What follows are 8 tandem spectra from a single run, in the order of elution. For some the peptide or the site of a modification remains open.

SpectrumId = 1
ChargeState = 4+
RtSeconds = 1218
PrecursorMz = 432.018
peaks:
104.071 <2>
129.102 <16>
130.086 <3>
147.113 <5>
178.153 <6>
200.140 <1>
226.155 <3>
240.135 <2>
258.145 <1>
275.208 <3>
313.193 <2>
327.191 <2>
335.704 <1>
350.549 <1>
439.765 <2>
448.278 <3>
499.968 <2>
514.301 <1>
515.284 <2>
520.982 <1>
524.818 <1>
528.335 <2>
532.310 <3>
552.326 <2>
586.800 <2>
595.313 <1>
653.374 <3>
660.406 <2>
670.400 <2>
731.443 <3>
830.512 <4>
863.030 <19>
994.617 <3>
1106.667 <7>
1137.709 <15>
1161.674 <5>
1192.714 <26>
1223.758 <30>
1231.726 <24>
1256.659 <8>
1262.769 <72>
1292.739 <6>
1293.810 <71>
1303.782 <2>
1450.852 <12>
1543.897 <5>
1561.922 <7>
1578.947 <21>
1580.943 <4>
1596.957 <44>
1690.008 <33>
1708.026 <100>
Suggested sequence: KVRGQTPKVAKQEKK
How sure: 0.99
Ions assigned:
mz,ion
129.102,y1-H2O
130.086,y1-NH3
147.113,y1
258.145,y4-NH3++
275.208,y2
327.191,b6-NH3++
335.704,b6++
439.765,b8-NH3++
448.278,b8++
499.968,y13+++
514.301,y4-H2O
515.284,y4-NH3
524.818,b10-NH3++
528.335,y9++
532.310,y4
552.326,b5-NH3
653.374,b6-NH3
660.406,y5
670.400,b6
731.443,y6
830.512,y7
863.030,p++
994.617,b9
1450.852,b13
1561.922,b14-NH3
1578.947,b14
1596.957,y14

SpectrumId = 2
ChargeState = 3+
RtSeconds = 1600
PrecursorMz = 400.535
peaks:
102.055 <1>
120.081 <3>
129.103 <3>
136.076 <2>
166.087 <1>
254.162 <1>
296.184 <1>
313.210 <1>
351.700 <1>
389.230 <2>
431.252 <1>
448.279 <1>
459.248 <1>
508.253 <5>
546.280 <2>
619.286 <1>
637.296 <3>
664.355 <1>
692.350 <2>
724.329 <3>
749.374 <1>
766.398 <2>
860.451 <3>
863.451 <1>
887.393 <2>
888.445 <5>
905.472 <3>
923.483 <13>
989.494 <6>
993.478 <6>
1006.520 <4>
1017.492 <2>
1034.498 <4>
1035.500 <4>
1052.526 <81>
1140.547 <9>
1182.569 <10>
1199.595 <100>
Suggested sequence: RRYSEGREF
How sure: 0.90
Ions assigned:
mz,ion
102.055,immonium E
120.081,immonium F
136.076,immonium Y
166.087,y1
296.184,b2-NH3
313.210,b2
448.279,a3
459.248,b3-NH3
508.253,y4
546.280,b4-NH3
619.286,y5-H2O
637.296,y5
664.355,a5
692.350,b5
724.329,y6
749.374,b6
887.393,y7
888.445,b7-NH3
905.472,b7
1017.492,b8-NH3
1199.595,p

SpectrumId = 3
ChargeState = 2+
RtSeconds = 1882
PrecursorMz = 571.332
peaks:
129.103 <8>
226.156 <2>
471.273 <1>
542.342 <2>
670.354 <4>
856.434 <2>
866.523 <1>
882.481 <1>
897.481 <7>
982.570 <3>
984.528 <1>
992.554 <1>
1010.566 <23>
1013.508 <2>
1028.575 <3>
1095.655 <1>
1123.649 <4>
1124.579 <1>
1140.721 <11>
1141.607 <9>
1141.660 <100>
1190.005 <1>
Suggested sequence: REKKPEELI
How sure: 0.55
Lower-ranked matches: REKKPEELL (confidence 0.35)
I/L variants: identical fragment masses.
Ions assigned under the best match:
mz,ion
542.342,b4
897.481,b7
982.570,a8
992.554,b8-H2O
1010.566,b8
1141.660,p

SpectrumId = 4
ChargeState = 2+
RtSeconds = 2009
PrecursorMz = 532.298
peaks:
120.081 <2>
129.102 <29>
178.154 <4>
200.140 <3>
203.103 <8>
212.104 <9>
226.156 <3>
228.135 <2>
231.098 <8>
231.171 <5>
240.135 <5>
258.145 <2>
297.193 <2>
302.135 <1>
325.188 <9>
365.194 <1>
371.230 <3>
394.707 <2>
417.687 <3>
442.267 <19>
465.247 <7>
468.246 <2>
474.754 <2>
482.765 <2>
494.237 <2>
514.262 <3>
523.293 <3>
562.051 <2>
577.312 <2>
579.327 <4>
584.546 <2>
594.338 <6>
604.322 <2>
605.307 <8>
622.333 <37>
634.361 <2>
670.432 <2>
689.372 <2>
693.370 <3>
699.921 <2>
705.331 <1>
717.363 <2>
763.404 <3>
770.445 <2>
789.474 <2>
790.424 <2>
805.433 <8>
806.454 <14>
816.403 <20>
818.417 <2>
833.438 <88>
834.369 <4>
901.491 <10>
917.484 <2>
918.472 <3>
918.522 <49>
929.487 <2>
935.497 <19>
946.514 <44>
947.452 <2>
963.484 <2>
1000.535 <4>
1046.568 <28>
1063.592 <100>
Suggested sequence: KELNHPNIV
How sure: 0.99
Ions assigned:
mz,ion
200.140,internal-LN-CO
212.104,internal-PN
228.135,internal-LN
231.171,y2
240.135,b2-H2O
258.145,b2
325.188,internal-PNI
365.194,internal-LNH
371.230,b3
442.267,y4
465.247,b8-NH3++
494.237,internal-ELNH
523.293,p-H2O++
579.327,y5
594.338,a5
604.322,b5-H2O
605.307,b5-NH3
622.333,b5
693.370,y6
806.454,y7
816.403,b7-NH3
917.484,y8-H2O
918.472,y8-NH3
918.522,a8
929.487,b8-NH3
935.497,y8
946.514,b8
1063.592,p

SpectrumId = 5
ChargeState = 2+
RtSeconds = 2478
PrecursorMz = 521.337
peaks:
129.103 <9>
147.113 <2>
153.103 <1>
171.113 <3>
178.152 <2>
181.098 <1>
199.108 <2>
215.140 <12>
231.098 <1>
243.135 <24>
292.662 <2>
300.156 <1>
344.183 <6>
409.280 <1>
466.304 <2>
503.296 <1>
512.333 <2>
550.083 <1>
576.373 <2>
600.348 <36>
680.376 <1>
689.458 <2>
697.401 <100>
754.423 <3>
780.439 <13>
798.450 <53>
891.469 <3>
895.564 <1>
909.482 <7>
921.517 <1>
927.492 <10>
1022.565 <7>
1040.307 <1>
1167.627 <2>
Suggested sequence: (-17.03)-QLKLSITKK
How sure: 0.90
Ions assigned:
mz,ion
129.103,y1-H2O
147.113,y1
409.280,y7++
466.304,b4
512.333,p-H2O++
576.373,y5
689.458,y6
895.564,b8
Further peaks fit a co-eluting peptide: IETPPTRNI [z=2] - b2 243.135, b3 344.183, y4 503.296, y5 600.348, y6 697.401, y7 798.450, b8 909.482, y8 927.492

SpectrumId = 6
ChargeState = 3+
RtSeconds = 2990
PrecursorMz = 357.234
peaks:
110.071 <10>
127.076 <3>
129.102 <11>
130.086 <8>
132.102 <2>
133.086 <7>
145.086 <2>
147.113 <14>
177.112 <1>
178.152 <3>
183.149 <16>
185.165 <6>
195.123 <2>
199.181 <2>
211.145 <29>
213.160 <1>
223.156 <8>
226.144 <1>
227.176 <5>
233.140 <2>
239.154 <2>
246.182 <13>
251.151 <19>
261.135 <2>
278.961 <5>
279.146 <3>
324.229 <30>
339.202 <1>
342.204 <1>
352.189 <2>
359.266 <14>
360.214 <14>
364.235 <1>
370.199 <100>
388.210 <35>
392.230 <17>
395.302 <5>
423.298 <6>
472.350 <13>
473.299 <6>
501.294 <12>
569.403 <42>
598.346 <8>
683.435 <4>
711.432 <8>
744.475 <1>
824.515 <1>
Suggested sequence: HIHIPLLVK
How sure: 0.99
Ions assigned:
mz,ion
110.071,immonium H
129.102,y1-H2O
130.086,y1-NH3
147.113,y1
183.149,internal-IP-CO
185.165,internal-LV-CO
199.181,internal-LL-CO
211.145,internal-IP
213.160,internal-LV
223.156,a2
227.176,internal-LL
233.140,b2-H2O
246.182,y2
251.151,b2
324.229,internal-IPL
359.266,y3
360.214,a3
364.235,internal-IHI
370.199,b3-H2O
388.210,b3
423.298,internal-PLLV
472.350,y4
473.299,a4
501.294,b4
569.403,y5
598.346,b5
683.435,a6
711.432,b6
824.515,b7

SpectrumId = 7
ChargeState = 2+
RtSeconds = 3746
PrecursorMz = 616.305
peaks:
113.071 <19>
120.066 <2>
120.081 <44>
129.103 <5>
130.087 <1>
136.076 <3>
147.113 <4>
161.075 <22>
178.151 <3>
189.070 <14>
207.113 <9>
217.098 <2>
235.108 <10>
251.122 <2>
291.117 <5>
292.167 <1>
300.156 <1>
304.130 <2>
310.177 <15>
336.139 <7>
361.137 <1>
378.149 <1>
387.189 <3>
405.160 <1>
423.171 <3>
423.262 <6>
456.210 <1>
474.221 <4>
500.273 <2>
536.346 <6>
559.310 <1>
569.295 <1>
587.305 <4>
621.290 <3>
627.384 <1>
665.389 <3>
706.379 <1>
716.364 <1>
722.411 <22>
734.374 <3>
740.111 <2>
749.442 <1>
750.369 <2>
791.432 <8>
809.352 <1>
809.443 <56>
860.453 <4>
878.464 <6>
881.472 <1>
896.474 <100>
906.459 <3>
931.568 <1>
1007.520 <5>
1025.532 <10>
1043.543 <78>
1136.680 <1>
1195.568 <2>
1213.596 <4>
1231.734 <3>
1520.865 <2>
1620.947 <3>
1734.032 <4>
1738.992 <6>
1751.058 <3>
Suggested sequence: GMFSSGELIYK
How sure: 0.99
Ions assigned:
mz,ion
120.081,immonium F
129.103,y1-H2O
130.087,y1-NH3
136.076,immonium Y
147.113,y1
161.075,a2
189.070,b2
207.113,internal-FS-CO
217.098,internal-FS-H2O
235.108,internal-FS
292.167,y2-H2O
300.156,internal-GEL
310.177,y2
336.139,b3
361.137,internal-SSGE
387.189,internal-SGEL
405.160,b4-H2O
423.171,b4
423.262,y3
536.346,y4
665.389,y5
722.411,y6
791.432,y7-H2O
809.352,b8
809.443,y7
878.464,y8-H2O
896.474,y8
1025.532,y9-H2O
1043.543,y9

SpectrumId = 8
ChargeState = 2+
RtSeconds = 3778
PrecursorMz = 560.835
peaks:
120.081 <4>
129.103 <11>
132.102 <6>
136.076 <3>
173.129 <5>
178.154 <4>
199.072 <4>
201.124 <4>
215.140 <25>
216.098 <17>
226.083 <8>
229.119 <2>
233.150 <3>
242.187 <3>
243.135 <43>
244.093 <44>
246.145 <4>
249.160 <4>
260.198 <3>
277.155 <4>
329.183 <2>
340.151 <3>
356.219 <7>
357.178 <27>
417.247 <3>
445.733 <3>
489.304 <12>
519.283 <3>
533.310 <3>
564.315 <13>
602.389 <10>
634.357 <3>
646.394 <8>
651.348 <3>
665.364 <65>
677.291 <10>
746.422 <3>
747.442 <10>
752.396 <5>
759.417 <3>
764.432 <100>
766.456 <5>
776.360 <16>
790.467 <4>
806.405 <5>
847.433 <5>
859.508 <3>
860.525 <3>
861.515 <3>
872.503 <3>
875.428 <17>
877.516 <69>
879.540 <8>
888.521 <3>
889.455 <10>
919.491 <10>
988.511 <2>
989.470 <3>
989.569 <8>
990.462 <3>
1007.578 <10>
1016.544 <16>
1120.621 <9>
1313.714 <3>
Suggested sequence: IEIYLKQTI
How sure: 0.99
Ions assigned:
mz,ion
132.102,y1
136.076,immonium Y
215.140,a2
233.150,y2
243.135,b2
356.219,b3
489.304,y4
519.283,b4
533.310,internal-YLKQ
602.389,y5
747.442,y6-H2O
860.525,y7-H2O
861.515,y7-NH3
888.521,b7
989.569,b8
1007.578,y8
Further peaks fit a co-eluting peptide: NEIVTFERL [z=2] - b2 244.093, b3 357.178, y3 417.247, y4 564.315, y5 665.364, y6 764.432, y7 877.516

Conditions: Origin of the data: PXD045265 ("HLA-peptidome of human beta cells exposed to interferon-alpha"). Taxonomy: Homo sapiens. Experimental condition: strain: ECN90 beta-cell line; material: pancreatic beta cells; treatment: interferon-alpha; fraction: odd HPLC fractions pool. Protease treatment was omitted before the peptides were measured. What were the spectra measured on? Q Exactive HF.